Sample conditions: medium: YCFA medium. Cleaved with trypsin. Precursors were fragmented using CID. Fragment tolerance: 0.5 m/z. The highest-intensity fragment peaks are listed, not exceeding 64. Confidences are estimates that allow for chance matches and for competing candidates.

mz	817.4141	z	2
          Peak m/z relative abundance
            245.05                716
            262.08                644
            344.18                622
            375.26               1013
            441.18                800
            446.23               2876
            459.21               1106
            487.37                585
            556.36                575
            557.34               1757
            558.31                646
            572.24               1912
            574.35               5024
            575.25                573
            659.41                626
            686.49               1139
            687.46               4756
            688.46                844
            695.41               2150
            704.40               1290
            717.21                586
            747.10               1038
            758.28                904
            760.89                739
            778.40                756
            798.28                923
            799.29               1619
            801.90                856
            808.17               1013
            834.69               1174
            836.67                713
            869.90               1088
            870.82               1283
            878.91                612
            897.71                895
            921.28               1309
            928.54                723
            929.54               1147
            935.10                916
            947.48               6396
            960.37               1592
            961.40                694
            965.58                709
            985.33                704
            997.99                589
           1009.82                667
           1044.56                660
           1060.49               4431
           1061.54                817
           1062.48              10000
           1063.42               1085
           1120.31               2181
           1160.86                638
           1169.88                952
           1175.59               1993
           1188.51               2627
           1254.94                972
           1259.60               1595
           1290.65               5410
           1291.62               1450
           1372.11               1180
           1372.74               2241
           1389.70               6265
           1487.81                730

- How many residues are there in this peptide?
  Residues: 14.

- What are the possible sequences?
  IMVDLDEMIQALDK
Confidence in the match: very strong, 99%

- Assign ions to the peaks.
  262.08 y(2) +DK, 375.26 y(3) +L, 446.23 y(4) +A, 574.35 y(5) +Q, 687.46 y(6) +I, 947.48 y(8) +EM, 1062.48 y(9) +D, 1175.59 y(10) +L, 1290.65 y(11) +D, 1389.70 y(12) +V, 695.41 y(12)(2+), 760.89 y(13)(2+) +M, 344.18 b(3) +IMV, 459.21 b(4) +D, 572.24 b(5) +L, 1060.49 b(9), 1188.51 b(10) +Q, 1259.60 b(11) +A, 1372.74 b(12) +L, 1487.81 b(13) +D, 556.36 y(5)-H2O, 557.34 y(5)-NH3, 1044.56 y(9)-H2O, 686.49 y(12)-H2O(2+), 441.18 b(4)-H2O, 798.28 b(7)-H2O, 659.41 a(6), 929.54 y(8)-H2O or b(8)-H2O, 558.31 y(5)-NH3+i, 575.25 y(5)+i, 688.46 y(6)+i, 1061.54 b(9)+i, 1063.42 y(9)+i, 1291.62 y(11)+i

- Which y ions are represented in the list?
  y2, y3, y4, y5, y6, y8, y9, y10, y11, y12 and y13.

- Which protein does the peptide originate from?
  FAD-dependent protein C-terminal domain-containing protein (SAMN02745229_01472, A0A1M5YGT6, Butyrivibrio fibrisolvens), residues 408 to 421.